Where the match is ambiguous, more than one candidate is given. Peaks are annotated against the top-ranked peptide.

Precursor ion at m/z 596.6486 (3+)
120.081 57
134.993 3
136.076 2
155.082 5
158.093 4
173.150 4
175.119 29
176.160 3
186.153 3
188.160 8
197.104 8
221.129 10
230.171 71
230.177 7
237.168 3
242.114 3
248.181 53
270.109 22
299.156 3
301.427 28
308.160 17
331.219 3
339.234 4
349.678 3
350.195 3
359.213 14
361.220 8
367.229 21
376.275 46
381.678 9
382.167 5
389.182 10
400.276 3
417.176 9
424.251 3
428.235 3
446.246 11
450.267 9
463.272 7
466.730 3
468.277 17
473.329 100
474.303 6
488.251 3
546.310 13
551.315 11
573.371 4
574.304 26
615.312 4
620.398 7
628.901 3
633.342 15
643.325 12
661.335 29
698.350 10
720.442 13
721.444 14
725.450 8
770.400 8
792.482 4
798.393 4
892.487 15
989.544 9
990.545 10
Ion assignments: 473.329: y2 | 230.171: whole tag | 120.081: imm. F | 376.275: y1 | 367.229: b1 | 308.160: b3^2+ | 468.277: b2 | 721.444: y4 | 551.315: b3-64 | 698.350: b4-64 | 450.267: b2-18 | 381.678: b4^2+ | 620.398: y3 | 792.482: y5 | 339.234: a1 | 615.312: b3 | 237.168: y2^2+ | 299.156: b3-18^2+
Match: [TMT6plex]-HTM[Oxidation]M[Oxidation]FSATFPK[TMT6plex]
Match probability: 98%
Not ruled out: none in contention
Mass error: +4.9 ppm
Intensity explained: 47%
Bonds covered: 9 of 10
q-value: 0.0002
Measured neutral mass: 1786.924 Da
Likely also present: [TMT6plex]-ESQSHPGDFVLSVR, 3+, precursor 596.31. Ions: 175.119: y1 | 361.220: y3 | 446.246: b2 | 474.303: y4 | 573.371: y5 | 574.304: b3 | 661.335: b4 | 720.442: y6 | 798.393: b5 | 892.487: y8 | 989.544: y9

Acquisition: Biological source: Mus musculus. Hippocampus extracted with RIPA; insoluble pellet in 8 M urea/2% SDS, in-gel digestion, TMT labeling, basic pH RP-HPLC into 80 fractions, 2.5 h C18 nanoLC gradient, Q Exactive HF data-dependent MS/MS. Experimental condition: run type: fraction series; material: hippocampus; time: 12 months of age; extract: RIPA-insoluble fraction (8 M urea, 2% SDS); tmt mix: wild type and N40K transgenic; fraction: 35. The proteins were cleaved with trypsin. Tandem mass spectra were obtained on Q Exactive HF by means of HCD fragmentation.